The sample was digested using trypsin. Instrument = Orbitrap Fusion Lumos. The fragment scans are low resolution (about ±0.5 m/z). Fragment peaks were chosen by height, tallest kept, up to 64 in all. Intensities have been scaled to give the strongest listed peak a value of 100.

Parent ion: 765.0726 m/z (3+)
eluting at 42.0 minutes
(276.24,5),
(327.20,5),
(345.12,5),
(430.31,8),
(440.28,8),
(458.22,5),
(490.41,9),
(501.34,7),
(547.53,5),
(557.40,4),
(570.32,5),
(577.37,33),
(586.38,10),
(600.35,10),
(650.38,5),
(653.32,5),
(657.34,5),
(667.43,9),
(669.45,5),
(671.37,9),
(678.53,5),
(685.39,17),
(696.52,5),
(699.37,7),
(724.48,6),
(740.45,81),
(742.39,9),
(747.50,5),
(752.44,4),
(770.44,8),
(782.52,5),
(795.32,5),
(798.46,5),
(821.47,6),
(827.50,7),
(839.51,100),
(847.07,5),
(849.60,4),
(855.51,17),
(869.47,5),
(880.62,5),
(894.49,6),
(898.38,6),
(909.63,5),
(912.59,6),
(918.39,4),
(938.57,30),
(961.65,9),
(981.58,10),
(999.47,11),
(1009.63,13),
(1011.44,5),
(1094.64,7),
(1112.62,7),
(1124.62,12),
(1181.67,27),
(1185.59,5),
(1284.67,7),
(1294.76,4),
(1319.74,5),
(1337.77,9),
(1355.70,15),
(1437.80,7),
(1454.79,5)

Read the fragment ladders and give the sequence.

In neutral form, the 3+ precursor at m/z 765.0726 has a mass of 2292.196 Da.

Beginning at water plus a proton (19.018), read the y ions from the C-terminus:
y2 276.24: +257.22 = a gap that may be A + W, or C(+57.02) + P, or E + K/Q, or R + T (this step gives no order)
y4 490.41: +214.17 = a gap that may be D + V, or L/I + T (this step gives no order)
y5 577.37: +86.96 = S
y6 740.45: +163.08 = Y
y7 839.51: +99.06 = V
y8 938.57: +99.06 = V
y9 1009.63: +71.06 = A
y10 1124.62: +114.99 = D
y11 1181.67: +57.05 = G
y12 1294.76: +113.09 = L/I
From: last y ion; to: whole peptide (MH+); difference: 998.44 = an unread stretch

We read the b series from the N-terminus, starting from a proton (1.007):
b? 345.12: +344.11 = an unread stretch
b? 458.22: +113.10 = L/I
b? 586.38: +128.16 = K/Q
b? 685.39: +99.01 = V
b? 742.39: +57.00 = G
b? 855.51: +113.12 = L/I
b? 912.59: +57.08 = G
b? 999.47: +86.88 = S
b? 1112.62: +113.15 = L/I
b? 1284.67: +172.05 = a gap that may be A + T, or D + G (this step gives no order)
b? 1355.70: +71.03 = A
b? 1454.79: +99.09 = V

Putting the steps together: {344.11}L(K/Q)VGLGSLGDAVVYS{214.17}{257.22}. This is not a full sequence. Each L may be isoleucine.

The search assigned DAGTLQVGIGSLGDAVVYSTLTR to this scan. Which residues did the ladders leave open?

344.11: DAGT, 344.133 by calculation
214.17: TL, 214.132 by calculation
257.22: TR, 257.149 by calculation
Total: 2292.196 Da calculated, 2292.196 Da from the precursor.

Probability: 0.99
Labelled peaks: 276.24 [y(2)], 490.41 [y(4)], 577.37 [y(5)], 740.45 [y(6)], 839.51 [y(7)], 938.57 [y(8)], 1009.63 [y(9)], 1124.62 [y(10)], 1181.67 [y(11)], 1294.76 [y(12)], 345.12 [b(4)], 458.22 [b(5)], 586.38 [b(6)], 685.39 [b(7)], 742.39 [b(8)], 855.51 [b(9)], 912.59 [b(10)], 999.47 [b(11)], 1112.62 [b(12)], 1284.67 [b(14)], 1355.70 [b(15)], 678.53 [b(15)^2], 1454.79 [b(16)], 821.47 [y(7)-H2O], 327.20 [b(4)-H2O], 440.28 [b(5)-H2O], 667.43 [b(7)-H2O], 724.48 [b(8)-H2O], 894.49 [b(10)-H2O], 981.58 [b(11)-H2O], 1094.64 [b(12)-H2O], 1337.77 [b(15)-H2O], 669.45 [b(15)-H2O^2], 1437.80 [b(16)-NH3], 430.31 [a(5)], 827.50 [a(9)]